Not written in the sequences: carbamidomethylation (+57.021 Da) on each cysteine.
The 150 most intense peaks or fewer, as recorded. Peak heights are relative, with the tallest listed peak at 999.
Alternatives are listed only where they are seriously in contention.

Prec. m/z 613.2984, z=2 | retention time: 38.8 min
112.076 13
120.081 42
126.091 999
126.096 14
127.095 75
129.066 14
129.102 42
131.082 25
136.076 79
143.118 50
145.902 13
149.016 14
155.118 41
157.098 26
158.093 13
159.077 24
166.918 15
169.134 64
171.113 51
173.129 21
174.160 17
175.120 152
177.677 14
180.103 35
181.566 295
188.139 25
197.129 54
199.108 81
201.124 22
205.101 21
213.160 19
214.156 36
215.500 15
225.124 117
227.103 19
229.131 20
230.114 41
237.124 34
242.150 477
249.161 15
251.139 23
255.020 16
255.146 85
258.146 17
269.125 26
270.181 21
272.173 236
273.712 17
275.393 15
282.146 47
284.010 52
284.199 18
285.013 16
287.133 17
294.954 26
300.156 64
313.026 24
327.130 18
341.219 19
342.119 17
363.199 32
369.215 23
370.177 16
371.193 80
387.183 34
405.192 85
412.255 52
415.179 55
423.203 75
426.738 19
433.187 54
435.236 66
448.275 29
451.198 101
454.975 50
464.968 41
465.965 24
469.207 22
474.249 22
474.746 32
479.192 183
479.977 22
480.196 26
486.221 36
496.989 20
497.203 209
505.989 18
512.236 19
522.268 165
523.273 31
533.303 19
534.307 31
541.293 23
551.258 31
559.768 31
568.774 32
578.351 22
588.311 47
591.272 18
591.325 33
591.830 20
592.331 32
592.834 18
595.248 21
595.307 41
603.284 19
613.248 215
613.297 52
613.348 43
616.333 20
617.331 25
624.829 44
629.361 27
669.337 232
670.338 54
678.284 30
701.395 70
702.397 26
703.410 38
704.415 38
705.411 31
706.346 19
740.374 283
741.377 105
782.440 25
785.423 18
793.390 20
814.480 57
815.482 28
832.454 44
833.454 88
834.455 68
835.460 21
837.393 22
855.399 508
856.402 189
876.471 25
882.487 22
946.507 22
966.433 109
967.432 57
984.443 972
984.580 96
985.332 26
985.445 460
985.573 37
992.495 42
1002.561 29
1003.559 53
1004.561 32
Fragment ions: y1 +R 175.120, y2 +P 272.173, y3 +Y 435.236, y4 +S 522.268, y5 +F 669.337, y6 +A 740.374, y7 +D 855.399, y8 +E 984.443, b2 +AK[Acetyl] 242.150, b3 +E 371.193, b4 +D 486.221, y1-NH3 158.093, y2-NH3 255.146, y7-H2O 837.393, y8-H2O 966.433, y9-H2O++ 568.774, b2-NH3 225.124, a2 214.156, p++ 613.297, int K[Acetyl]E-H2O 282.146, int K[Acetyl]E 300.156, int AFSY 469.207, imm(F) 120.081, imm(K(ac)-NH3) 126.091, imm(Y) 136.076, imm(K(ac)) 143.118, imm(K(ac)-NH3) M+1 127.095, y4 M+1 523.273, y5 M+1 670.338, y6 M+1 741.377, y7 M+1 856.402, y8-H2O M+1 967.432, y8 M+1 985.445
Leading candidate: AK[Acetyl]EDAFSYPR, 0.99
Mods: acetylation on K2 | Chemical formula: C55H80N14O18 | Calculated mass: 1224.5775 Da | Backbone bonds with an ion: 8 of 9 | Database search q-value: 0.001 | Neutral mass: 1224.582 Da

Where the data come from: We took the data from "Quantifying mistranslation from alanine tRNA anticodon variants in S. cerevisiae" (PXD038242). The sample was prepared from Saccharomyces cerevisiae. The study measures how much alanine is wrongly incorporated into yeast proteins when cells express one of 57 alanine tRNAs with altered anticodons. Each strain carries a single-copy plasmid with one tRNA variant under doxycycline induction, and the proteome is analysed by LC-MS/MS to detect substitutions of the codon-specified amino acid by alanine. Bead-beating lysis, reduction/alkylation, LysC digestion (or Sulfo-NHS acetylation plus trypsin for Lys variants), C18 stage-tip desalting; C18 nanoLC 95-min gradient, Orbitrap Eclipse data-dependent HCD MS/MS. Digestion: trypsin. The fragmentation method was HCD, and the measurements were made on Orbitrap Eclipse.